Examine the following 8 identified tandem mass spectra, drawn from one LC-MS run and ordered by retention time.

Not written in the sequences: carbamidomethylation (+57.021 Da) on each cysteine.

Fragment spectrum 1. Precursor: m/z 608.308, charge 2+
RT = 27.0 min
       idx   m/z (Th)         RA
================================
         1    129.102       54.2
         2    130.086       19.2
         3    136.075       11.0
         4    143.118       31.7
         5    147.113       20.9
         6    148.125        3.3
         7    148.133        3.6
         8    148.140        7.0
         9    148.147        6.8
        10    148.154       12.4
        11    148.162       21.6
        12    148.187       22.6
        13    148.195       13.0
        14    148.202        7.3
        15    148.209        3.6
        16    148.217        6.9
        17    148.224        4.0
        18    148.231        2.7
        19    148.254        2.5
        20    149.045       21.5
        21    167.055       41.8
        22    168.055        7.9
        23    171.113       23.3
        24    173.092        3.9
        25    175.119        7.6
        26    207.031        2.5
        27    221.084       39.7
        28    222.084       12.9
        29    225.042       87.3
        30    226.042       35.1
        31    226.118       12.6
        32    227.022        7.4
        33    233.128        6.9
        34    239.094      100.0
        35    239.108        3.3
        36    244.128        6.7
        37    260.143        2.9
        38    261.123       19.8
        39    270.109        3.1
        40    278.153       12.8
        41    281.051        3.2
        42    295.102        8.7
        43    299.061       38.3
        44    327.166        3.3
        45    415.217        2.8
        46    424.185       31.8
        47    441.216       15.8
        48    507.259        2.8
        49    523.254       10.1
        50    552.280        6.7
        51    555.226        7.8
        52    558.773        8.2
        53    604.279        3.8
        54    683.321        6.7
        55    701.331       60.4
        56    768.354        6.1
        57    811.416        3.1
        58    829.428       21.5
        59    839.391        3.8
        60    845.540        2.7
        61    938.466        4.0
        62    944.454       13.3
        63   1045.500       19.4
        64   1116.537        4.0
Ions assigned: {"147.113": "y1", "278.153": "y2", "441.216": "y3", "604.279": "y4", "701.331": "y5", "829.428": "y6", "415.217": "y6^2", "944.454": "y7", "1045.500": "y8", "523.254": "y8^2", "1116.537": "y9", "558.773": "y9^2", "171.113": "b2", "938.466": "b8", "129.102": "y1-18", "130.086": "y1-17", "260.143": "y2-18", "424.185": "y3-17", "143.118": "a2", "552.280": "int(KPYY)", "555.226": "int(PYYM)", "136.075": "Imm-Y"}
First choice: VATDKPYYMK [very high, 99%]
Calculated monoisotopic mass: 1214.6005 Da

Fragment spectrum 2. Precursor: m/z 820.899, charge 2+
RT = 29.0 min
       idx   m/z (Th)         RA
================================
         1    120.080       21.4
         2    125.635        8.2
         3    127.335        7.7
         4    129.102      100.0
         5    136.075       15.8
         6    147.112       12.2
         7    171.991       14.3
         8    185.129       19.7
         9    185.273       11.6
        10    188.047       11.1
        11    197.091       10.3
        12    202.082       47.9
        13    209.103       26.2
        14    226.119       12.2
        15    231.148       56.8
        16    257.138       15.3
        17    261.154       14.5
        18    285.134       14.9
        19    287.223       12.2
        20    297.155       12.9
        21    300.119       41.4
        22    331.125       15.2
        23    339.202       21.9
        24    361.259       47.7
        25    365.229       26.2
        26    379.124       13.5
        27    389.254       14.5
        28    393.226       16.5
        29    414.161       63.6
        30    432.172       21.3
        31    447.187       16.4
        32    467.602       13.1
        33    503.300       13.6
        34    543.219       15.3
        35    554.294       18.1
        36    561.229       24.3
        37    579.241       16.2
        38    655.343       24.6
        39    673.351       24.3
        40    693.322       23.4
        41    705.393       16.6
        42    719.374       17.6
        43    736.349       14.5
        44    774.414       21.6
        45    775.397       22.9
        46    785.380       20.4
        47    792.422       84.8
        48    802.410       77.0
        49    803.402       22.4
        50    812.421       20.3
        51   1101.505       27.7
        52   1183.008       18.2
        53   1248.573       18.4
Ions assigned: {"147.112": "y1", "261.154": "y2", "736.349": "y7", "1101.505": "y10", "1248.573": "y11", "693.322": "y12^2", "185.129": "b2", "393.226": "b4", "129.102": "y1-18", "365.229": "a4", "120.080": "Imm-F", "136.075": "Imm-Y"}
First choice: LAAHFTTYTSSAENK [high, 90%]
Calculated monoisotopic mass: 1639.7842 Da

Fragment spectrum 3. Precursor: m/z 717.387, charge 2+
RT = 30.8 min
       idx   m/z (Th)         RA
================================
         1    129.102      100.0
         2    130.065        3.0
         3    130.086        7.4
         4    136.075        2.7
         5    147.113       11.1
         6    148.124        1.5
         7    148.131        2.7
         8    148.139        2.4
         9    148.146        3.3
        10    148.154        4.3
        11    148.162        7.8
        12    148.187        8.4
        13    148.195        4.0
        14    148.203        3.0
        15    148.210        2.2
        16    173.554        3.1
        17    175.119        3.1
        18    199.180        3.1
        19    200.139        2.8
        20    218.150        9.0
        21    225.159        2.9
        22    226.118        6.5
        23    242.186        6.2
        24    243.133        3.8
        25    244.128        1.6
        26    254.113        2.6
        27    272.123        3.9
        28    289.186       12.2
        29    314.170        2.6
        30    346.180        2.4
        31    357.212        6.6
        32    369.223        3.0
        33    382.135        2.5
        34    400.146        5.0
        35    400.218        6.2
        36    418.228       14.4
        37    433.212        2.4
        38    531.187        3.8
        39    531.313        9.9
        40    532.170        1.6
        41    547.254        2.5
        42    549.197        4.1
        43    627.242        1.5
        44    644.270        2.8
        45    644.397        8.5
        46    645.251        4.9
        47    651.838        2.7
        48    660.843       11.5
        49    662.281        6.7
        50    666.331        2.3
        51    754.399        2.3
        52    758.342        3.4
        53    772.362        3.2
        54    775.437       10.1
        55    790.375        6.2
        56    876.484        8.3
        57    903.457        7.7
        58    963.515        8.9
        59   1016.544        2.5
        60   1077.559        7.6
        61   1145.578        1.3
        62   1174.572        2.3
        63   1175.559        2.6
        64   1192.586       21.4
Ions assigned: {"147.113": "y1", "218.150": "y2", "289.186": "y3", "418.228": "y4", "531.313": "y5", "644.397": "y6", "775.437": "y7", "876.484": "y8", "963.515": "y9", "1077.559": "y10", "1192.586": "y11", "660.843": "y12^2", "242.186": "b2", "357.212": "b3", "790.375": "b7", "903.457": "b8", "1016.544": "b9", "1145.578": "b10", "129.102": "y1-18", "130.086": "y1-17", "200.139": "y2-18", "400.218": "y4-18", "1174.572": "y11-18", "1175.559": "y11-17", "651.838": "y12-18^2", "225.159": "b2-17", "772.362": "b7-18", "243.133": "int(IE)", "244.128": "int(KD)", "254.113": "int(EAA-18)", "272.123": "int(EAA)", "314.170": "int(IEA)", "346.180": "int(TML)", "433.212": "int(STML)"}
First choice: LKDNSTMLIEAAK [very high, 99%]
Calculated monoisotopic mass: 1432.7596 Da

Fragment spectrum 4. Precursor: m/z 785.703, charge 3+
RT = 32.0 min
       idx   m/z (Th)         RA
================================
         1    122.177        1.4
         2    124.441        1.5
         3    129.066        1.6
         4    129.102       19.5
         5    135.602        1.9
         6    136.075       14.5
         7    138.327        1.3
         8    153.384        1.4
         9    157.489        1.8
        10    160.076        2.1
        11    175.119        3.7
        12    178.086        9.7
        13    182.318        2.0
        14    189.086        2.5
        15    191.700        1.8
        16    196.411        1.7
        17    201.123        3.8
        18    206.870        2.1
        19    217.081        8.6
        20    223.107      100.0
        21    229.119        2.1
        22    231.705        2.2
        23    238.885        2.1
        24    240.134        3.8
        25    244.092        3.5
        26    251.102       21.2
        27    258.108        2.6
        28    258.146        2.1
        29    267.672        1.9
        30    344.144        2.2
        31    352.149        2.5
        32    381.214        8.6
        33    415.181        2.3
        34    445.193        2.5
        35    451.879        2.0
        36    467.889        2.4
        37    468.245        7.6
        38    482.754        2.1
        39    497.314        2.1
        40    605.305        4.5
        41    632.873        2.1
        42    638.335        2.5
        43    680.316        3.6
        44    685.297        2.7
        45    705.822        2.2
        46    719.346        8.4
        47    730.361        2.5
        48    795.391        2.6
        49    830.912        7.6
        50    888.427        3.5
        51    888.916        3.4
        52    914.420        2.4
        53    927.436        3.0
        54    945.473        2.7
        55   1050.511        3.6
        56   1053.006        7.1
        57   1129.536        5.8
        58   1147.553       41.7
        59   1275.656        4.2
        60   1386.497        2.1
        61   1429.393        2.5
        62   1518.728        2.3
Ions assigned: {"381.214": "y3", "468.245": "y4", "605.305": "y5", "719.346": "y6", "1050.511": "y9", "1147.553": "y10", "1275.656": "y11", "638.335": "y11^2", "1518.728": "y13", "795.391": "y14^2", "830.912": "y15^2", "888.427": "y16^2", "1053.006": "y19^2", "251.102": "b2", "352.149": "b3", "129.102": "y1-18", "945.473": "y8-18", "1129.536": "y10-18", "223.107": "a2", "189.086": "int(TD-28)", "201.123": "int(DI-28)", "217.081": "int(TD)", "229.119": "int(DI)", "240.134": "int(EK-18)", "244.092": "int(NE)", "258.108": "int(DAA)", "258.146": "int(EK)", "344.144": "int(DID)", "415.181": "int(DIDA)", "445.193": "int(TDID)", "680.316": "int(PSMLNH)", "136.075": "Imm-Y"}
First choice: SYTDIDAANEKPSMLNHSFSK [very high, 99%]
Calculated monoisotopic mass: 2354.0849 Da

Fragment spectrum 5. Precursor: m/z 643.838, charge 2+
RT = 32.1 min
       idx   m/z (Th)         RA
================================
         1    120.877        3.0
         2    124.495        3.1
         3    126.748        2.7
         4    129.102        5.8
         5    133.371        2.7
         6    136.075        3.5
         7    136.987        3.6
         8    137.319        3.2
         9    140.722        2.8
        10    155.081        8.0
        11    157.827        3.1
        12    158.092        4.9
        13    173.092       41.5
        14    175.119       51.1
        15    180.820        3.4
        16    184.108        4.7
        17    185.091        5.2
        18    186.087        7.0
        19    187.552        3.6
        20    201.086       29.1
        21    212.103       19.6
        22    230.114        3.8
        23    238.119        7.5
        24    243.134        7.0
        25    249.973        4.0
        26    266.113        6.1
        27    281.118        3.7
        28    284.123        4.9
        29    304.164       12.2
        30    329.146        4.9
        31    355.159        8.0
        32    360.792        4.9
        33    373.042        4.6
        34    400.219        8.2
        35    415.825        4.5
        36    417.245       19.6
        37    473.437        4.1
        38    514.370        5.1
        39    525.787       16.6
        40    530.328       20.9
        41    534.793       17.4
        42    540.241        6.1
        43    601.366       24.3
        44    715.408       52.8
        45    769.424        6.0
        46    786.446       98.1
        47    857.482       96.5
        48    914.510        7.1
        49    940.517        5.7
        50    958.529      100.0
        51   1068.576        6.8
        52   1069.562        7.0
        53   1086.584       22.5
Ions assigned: {"175.119": "y1", "304.164": "y2", "417.245": "y3", "530.328": "y4", "601.366": "y5", "715.408": "y6", "786.446": "y7", "857.482": "y8", "958.529": "y9", "1086.584": "y10", "201.086": "b2", "329.146": "b3", "158.092": "y1-17", "400.219": "y3-17", "769.424": "y7-17", "940.517": "y9-18", "1068.576": "y10-18", "1069.562": "y10-17", "534.793": "y10-18^2", "173.092": "a2", "186.087": "int(AN)", "212.103": "int(QT-18)", "230.114": "int(QT)", "243.134": "int(LE)"}
First choice: AEQTAANALLER [very high, 99%]
Calculated monoisotopic mass: 1285.6626 Da

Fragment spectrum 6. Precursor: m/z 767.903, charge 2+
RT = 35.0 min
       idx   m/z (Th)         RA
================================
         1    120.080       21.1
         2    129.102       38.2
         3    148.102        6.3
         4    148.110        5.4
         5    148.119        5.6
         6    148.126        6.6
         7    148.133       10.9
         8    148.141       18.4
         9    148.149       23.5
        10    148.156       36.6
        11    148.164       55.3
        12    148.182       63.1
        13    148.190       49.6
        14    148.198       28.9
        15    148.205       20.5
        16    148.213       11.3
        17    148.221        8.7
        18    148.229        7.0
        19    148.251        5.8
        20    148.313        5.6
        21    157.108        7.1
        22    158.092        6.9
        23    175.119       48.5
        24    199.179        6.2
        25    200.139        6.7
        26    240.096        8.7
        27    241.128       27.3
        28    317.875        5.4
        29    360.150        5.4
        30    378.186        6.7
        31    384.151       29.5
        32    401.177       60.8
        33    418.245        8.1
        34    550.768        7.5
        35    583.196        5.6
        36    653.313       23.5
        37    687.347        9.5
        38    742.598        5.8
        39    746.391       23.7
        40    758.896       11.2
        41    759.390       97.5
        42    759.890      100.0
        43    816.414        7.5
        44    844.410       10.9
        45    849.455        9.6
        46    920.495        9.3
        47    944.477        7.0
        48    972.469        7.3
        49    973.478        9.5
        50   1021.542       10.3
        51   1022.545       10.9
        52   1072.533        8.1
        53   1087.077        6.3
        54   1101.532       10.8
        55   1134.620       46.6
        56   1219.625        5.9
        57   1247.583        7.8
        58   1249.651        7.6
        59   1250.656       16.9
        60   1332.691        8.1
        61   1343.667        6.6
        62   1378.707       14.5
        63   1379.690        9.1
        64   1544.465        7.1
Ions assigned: {"175.119": "y1", "849.455": "y7", "920.495": "y8", "1021.542": "y9", "1134.620": "y10", "1249.651": "y11", "1378.707": "y12", "401.177": "b3", "844.410": "b8", "972.469": "b9", "550.768": "b10^2", "1247.583": "b11", "157.108": "y1-18", "158.092": "y1-17", "418.245": "y3-17", "384.151": "b3-17", "378.186": "b7-18^2", "1343.667": "b12-17", "816.414": "a8", "944.477": "a9", "758.896": "precursor-18^2", "759.390": "precursor-17^2", "120.080": "Imm-F", "759.890": "precursor-17^2 iso1", "1022.545": "y9 iso1"}
First choice: REDLTASAQQFLR [very high, 99%]
Calculated monoisotopic mass: 1533.7900 Da

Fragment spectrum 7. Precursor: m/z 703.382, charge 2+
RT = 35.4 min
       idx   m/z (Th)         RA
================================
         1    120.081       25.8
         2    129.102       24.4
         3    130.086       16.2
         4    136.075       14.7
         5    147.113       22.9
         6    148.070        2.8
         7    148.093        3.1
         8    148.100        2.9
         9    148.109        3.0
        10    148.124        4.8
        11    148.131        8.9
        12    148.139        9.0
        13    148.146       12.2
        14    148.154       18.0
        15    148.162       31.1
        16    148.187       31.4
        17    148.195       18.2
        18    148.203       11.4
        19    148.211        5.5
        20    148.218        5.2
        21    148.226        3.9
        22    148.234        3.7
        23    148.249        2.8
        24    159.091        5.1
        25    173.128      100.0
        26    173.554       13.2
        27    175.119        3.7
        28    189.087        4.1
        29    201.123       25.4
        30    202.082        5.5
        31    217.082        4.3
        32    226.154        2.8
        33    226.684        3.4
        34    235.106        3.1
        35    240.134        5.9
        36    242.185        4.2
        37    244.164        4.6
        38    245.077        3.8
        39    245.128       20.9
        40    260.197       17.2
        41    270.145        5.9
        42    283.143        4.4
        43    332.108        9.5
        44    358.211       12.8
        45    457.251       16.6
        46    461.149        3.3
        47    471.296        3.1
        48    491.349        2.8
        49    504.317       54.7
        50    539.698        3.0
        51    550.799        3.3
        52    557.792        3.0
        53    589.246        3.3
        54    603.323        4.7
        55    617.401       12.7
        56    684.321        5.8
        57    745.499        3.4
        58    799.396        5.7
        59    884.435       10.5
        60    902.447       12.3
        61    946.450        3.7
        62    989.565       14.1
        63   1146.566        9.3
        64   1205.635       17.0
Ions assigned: {"147.113": "y1", "260.197": "y2", "504.317": "y4", "617.401": "y5", "745.499": "y6", "989.565": "y8", "1205.635": "y10", "603.323": "y10^2", "201.123": "b2", "902.447": "b8", "1146.566": "b10", "129.102": "y1-18", "130.086": "y1-17", "242.185": "y2-18", "550.799": "y9-18^2", "270.145": "b3-18", "884.435": "b8-18", "173.128": "a2", "189.087": "int(SE-28)", "217.082": "int(SE)", "245.077": "int(ED)", "245.128": "int(PF)", "332.108": "int(SED)", "358.211": "int(LPF)", "461.149": "int(SEDE)", "471.296": "int(LPFI)", "120.081": "Imm-F"}
First choice: SLSEDEKLPFIK [very high, 99%]
Calculated monoisotopic mass: 1404.7500 Da

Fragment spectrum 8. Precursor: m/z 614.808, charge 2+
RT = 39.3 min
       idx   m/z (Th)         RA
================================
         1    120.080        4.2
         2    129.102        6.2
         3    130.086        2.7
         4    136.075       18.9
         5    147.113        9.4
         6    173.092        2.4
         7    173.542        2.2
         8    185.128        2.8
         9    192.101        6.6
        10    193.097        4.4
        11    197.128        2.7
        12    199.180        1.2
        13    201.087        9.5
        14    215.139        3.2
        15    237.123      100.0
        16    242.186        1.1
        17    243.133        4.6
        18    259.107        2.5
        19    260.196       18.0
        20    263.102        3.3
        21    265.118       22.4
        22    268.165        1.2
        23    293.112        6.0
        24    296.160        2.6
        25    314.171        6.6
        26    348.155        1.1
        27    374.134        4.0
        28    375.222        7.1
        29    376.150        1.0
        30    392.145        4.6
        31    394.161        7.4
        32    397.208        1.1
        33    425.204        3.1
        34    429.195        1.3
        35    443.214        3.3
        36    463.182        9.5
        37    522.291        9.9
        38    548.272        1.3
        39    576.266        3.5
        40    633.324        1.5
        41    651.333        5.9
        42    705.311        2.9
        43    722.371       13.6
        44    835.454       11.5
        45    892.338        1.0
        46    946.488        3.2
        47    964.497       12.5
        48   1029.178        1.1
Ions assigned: {"147.113": "y1", "260.196": "y2", "375.222": "y3", "522.291": "y4", "651.333": "y5", "722.371": "y6", "835.454": "y7", "964.497": "y8", "265.118": "b2", "394.161": "b3", "129.102": "y1-18", "130.086": "y1-17", "242.186": "y2-18", "633.324": "y5-18", "946.488": "y8-18", "376.150": "b3-18", "237.123": "a2", "173.092": "int(AE-28)", "185.128": "int(LA)", "201.087": "int(AE)", "215.139": "int(EL-28)", "243.133": "int(EL)", "263.102": "int(FD)", "293.112": "int(YE)", "296.160": "int(ELA-18)", "314.171": "int(ELA)", "348.155": "int(AEF)", "374.134": "int(EFD-18)", "392.145": "int(EFD)", "443.214": "int(ELAE)", "463.182": "int(AEFD)", "120.080": "Imm-F", "136.075": "Imm-Y"}
First choice: TYELAEFDLK [very high, 99%]
Calculated monoisotopic mass: 1227.6023 Da

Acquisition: The protein sample was treated with trypsin for digestion. Analysis was carried out on Orbitrap Fusion.